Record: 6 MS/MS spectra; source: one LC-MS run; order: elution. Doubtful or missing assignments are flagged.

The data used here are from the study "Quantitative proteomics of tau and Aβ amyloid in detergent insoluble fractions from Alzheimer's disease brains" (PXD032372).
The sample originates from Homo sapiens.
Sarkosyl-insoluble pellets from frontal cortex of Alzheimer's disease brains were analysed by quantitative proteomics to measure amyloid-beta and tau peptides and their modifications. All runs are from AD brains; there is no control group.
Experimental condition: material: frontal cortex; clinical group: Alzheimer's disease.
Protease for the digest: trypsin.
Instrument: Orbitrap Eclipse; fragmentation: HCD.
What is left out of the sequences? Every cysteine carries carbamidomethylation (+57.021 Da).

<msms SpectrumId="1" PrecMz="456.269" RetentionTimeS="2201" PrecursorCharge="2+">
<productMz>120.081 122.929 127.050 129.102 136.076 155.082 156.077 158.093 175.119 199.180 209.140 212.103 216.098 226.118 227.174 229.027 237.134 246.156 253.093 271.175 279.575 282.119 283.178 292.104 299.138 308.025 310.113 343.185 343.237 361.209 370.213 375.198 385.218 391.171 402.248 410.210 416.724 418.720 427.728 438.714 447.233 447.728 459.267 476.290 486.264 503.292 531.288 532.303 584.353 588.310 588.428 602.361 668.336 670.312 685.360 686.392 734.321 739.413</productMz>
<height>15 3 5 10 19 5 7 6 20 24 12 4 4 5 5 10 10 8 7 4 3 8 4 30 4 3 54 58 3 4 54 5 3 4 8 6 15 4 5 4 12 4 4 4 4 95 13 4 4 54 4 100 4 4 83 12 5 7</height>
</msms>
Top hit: IIPGGVAER
Posterior probability: 85%
Alternative assignments: anything else 15%
Modifications: none
Molecular formula: C40H70N12O12
Species: Homo sapiens
Measured neutral mass: 910.523 Da
What each peak is:
y7 685.36
y7^2 343.19
y6 588.31
a2 199.18
y1 175.12
y5 531.29
y1-NH3 158.09
y3 375.20
b2 227.17
internal PGG 212.10
y7-NH3 668.34

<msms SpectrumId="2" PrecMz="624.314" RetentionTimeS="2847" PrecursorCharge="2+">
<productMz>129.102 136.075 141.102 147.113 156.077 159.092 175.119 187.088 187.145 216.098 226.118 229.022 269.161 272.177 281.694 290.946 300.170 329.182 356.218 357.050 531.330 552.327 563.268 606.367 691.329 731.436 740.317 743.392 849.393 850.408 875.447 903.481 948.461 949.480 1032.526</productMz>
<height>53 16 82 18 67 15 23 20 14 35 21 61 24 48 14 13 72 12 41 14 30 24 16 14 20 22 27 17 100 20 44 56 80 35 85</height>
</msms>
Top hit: SQEGDSISVIGR
Posterior probability: 85%
Alternative assignments: anything else 15%
Modifications: none
Molecular formula: C50H86N16O21
Species: Homo sapiens
Measured neutral mass: 1246.613 Da
What each peak is:
y10 1032.53
y9 903.48
b2 216.10
y5 531.33
y1 175.12
y7 731.44

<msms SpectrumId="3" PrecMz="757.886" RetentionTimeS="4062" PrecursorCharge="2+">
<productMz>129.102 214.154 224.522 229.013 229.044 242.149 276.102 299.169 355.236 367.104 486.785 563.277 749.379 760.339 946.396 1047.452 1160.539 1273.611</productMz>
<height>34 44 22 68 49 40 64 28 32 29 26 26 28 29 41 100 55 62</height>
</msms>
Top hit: QIIEDNPLGSLCR
Posterior probability: 35%
Alternative assignments: anything else 65%
Measured neutral mass: 1513.757 Da
What each peak is:
y11 1273.61
y10 1160.54
a2 214.15
b2 242.15
b3 355.24
precursor-NH3^2 749.38

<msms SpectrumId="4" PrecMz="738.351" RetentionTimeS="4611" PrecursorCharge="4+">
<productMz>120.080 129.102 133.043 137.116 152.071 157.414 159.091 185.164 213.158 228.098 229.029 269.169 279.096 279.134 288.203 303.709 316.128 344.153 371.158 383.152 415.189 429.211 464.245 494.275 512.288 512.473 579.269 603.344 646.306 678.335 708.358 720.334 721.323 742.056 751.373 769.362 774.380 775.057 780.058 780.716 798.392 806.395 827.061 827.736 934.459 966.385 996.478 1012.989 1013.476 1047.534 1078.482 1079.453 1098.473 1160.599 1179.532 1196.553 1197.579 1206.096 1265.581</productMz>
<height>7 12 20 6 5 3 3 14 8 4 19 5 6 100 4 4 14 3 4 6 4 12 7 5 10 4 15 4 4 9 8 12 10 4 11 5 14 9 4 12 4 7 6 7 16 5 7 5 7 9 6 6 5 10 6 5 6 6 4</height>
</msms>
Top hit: no confident match
Measured neutral mass: 2949.375 Da
A peptide near this m/z would explain some peaks: WELLQQVDTSTR, 2+, precursor 738.38. Ions: b2 316.13, b3 429.21, y4 464.25, y5 579.27, y7 806.40, y8 934.46

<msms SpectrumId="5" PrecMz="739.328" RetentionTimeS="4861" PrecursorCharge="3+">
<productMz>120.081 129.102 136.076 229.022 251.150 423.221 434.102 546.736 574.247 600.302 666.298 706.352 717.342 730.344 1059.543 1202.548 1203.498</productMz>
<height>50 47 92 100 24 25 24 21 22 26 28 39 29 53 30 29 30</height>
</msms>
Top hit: unassigned
Measured neutral mass: 2214.962 Da

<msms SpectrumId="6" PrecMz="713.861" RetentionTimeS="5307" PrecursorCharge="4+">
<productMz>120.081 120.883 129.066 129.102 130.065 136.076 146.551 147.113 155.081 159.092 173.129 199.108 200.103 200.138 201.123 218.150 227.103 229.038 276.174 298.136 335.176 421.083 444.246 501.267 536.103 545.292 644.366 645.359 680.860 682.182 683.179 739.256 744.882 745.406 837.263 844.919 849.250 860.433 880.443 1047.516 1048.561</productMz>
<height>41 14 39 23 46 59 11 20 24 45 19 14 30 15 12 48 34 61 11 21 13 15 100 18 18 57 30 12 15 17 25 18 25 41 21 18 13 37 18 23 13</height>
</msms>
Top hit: unidentified
Measured neutral mass: 2851.415 Da